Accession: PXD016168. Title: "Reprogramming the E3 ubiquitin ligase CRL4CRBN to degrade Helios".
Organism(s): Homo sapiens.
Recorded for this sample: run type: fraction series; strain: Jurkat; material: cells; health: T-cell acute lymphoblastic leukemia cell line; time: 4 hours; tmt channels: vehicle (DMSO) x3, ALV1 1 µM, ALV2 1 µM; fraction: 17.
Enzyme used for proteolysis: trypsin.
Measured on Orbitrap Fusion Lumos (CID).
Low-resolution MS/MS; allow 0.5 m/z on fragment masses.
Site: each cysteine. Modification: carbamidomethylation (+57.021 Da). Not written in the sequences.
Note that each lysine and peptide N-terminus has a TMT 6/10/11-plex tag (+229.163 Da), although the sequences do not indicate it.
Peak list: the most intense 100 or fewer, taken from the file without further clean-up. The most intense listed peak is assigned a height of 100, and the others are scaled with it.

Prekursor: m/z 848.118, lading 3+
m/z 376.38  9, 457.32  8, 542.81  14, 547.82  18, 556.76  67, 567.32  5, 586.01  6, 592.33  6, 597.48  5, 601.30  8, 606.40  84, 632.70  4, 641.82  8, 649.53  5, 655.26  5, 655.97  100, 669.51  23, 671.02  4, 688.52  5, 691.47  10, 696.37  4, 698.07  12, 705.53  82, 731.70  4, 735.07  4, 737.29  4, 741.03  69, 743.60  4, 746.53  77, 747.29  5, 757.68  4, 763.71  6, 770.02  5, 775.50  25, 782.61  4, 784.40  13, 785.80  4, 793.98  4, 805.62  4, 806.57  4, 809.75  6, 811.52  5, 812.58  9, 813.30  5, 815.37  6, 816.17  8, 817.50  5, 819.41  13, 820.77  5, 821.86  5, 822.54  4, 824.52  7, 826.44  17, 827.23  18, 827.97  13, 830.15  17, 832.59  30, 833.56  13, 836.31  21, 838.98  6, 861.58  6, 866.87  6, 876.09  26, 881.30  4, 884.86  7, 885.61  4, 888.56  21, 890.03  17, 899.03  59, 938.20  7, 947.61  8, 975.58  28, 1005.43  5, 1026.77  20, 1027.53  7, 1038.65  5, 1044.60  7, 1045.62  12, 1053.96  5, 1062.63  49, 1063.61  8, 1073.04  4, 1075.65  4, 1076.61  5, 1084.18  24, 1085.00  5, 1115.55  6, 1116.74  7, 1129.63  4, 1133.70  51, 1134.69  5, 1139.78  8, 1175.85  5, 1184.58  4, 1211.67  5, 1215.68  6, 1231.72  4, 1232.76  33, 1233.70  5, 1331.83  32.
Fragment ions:
  376.38 y1 +K
  649.53 y3 +CL
  746.53 y4 +P
  833.56 y5 +S
  947.61 y6 +N
  1062.63 y7 +S[Formyl]
  1133.70 y8 +A
  1232.76 y9 +V
  1331.83 y10 +V
  784.40 y12(2+) +HV
  827.97 y13(2+) +S
  885.61 y14(2+) +D
  888.56 b6
  975.58 b7 +S
  556.76 b8(2+) +H
  1211.67 b9 +V
  606.40 b9(2+)
  655.97 b10(2+) +V
  705.53 b11(2+) +V
  741.03 b12(2+) +A
  899.03 b15(2+) +S[Formyl]NS
  1044.60 y7-H2O
  1045.62 y7-NH3
  775.50 y12-H2O(2+)
  890.03 b15-H2O(2+)
  1063.61 y7 13C
  1134.69 y8 13C
  1233.70 y9 13C
Top hit: FLGPEDSHVVVAS[Formyl]NSPCLK (prob. 0.85); other (prob. 0.15)
Mods: formylation on S13; Chemical formula: C107[13C]8H182N26[15N]2O34S; Theoretical neutral mass: 2541.3303 Da; Share of listed intensity explained: 61%; Backbone bonds with an ion: 13 of 18; From protein: Transducin beta-like protein 3 (TBL3, Q12788); Organism: Homo sapiens; Measured neutral mass: 2541.332 Da; Order not shown by the fragments: F1-E5, C17-L18